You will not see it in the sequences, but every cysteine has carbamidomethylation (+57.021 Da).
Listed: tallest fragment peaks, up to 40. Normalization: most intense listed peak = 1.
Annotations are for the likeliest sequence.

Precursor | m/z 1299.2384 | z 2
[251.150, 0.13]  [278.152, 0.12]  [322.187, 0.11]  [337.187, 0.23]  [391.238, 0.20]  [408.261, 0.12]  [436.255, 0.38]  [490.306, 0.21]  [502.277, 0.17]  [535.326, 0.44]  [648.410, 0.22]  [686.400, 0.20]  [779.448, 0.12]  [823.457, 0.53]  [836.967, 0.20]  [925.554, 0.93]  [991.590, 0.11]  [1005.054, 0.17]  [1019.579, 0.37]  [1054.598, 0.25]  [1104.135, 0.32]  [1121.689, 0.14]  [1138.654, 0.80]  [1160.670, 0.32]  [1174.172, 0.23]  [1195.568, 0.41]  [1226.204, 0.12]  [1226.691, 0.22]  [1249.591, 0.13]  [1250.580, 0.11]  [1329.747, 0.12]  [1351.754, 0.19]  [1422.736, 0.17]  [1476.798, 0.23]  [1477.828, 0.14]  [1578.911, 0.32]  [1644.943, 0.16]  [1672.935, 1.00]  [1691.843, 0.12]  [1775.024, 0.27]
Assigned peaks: 278.152 (y2 +MK); 391.238 (y3 +L); 490.306 (y4 +V); 925.554 (y9); 1578.911 (y16); 1775.024 (y18 +PV); 1138.654 (y23^2); 1174.172 (y24^2 +A); 251.150 (b2 +HL); 322.187 (b3 +A); 686.400 (b7); 823.457 (b8 +H); 1019.579 (b10 +PV); 1329.747 (b14); 1476.798 (b15 +F); 1672.935 (b17 +PV); 836.967 (b17^2); 1005.054 (b21^2); 1054.598 (b22^2 +V); 1104.135 (b23^2 +V); 1160.670 (b24^2 +L); 991.590 (a10); 1644.943 (a17); 337.187 (int. PPAA); 436.255 (int. PPAAV); 502.277 (int. PPGLH); 535.326 (int. PPAAVV)
Best match: HLAPPGLHPVPGGVFPVPPAAVVLMK, probability 99%
Modified residues: none | Formula: C125H197N31O27S | Monoisotopic mass: 2596.4716 Da | Precursor mass error: -3.6 ppm | Bond coverage: 12 of 25 | Order not fixed by the main ion series: H1-L2, P4-L7, P9-V10, P11-V14, P16-V17, P18-A21, M25-K26

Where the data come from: Sample organism: Homo sapiens. Protease used: trypsin. Note that fragmentation was by HCD.